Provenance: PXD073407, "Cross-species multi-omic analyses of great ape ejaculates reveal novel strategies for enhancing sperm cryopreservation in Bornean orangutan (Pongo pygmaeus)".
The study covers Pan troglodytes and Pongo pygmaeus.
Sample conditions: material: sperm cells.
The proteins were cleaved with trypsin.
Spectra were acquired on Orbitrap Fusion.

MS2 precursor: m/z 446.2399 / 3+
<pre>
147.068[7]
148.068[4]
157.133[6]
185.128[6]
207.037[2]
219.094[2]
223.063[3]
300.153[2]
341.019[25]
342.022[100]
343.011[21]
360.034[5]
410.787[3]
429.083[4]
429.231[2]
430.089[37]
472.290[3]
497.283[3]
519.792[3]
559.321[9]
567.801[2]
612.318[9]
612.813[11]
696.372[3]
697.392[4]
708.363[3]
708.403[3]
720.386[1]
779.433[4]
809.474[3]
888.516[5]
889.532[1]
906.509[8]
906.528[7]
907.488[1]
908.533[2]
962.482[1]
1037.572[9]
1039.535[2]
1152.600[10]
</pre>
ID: IADMPLHSPLSR
Assignment confidence: 99%
Not ruled out: none
PTMs: none
Formula: C58H97N17O17S
Matched intensity: 23%
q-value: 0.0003
Protein match: Sperm microtubule inner protein 10 (SPMIP10, H2R0J9)
Protein positions: 108-119
Organism: Pan troglodytes
Order not shown by the fragments: L10-R12
Interpreted peaks:
<pre>
147.068[7] <?>
148.068[4] <?>
157.133[6] <a2>
185.128[6] <b2>
207.037[2] <?>
219.094[2] <?>
223.063[3] <?>
300.153[2] <b3>
341.019[25] <?>
342.022[100] <?>
343.011[21] <?>
360.034[5] <?>
410.787[3] <?>
429.083[4] <?>
429.231[2] <?>
430.089[37] <?>
472.290[3] <y4>
497.283[3] <?>
519.792[3] <?>
559.321[9] <y5>
567.801[2] <y10-H2O++>
612.318[9] <y11++>
612.813[11] <?>
696.372[3] <y6>
697.392[4] <?>
708.363[3] <?>
708.403[3] <?>
720.386[1] <?>
779.433[4] <?>
809.474[3] <y7>
888.516[5] <y8-H2O>
889.532[1] <?>
906.509[8] <y8>
906.528[7] <?>
907.488[1] <?>
908.533[2] <?>
962.482[1] <b9>
1037.572[9] <y9>
1039.535[2] <?>
1152.600[10] <y10>
</pre>